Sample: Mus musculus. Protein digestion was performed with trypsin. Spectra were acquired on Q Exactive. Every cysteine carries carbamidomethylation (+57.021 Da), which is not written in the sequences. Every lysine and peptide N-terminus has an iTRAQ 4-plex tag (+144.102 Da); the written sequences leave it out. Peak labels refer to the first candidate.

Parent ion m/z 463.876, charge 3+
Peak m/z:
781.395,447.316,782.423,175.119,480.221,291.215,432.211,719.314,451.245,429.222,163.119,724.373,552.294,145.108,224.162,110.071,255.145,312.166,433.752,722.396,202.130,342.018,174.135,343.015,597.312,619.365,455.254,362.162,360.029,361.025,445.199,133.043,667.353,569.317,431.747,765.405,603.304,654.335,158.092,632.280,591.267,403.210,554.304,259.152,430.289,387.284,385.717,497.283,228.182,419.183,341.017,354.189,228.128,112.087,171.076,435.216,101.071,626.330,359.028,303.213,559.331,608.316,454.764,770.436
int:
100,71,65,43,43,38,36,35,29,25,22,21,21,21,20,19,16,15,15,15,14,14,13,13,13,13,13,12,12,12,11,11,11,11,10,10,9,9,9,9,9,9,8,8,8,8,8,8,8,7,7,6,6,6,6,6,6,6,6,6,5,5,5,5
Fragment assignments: 101.071 is imm Q | 133.043 is imm C(cam) | 145.108 is tag ion | 174.135 is a1 | 202.130 is b1 | 291.215 is y1 | 362.162 is b2 | 435.216 is a3 | 445.199 is b3-H2O | 451.245 is y2 | 552.294 is y3 | 591.267 is b4
Possible peptides:
* GCTQSCTCK (prob. 0.90)
Molecular formula: C47[13C]6H92N16[15N]2O19S3 | Matched intensity: 18%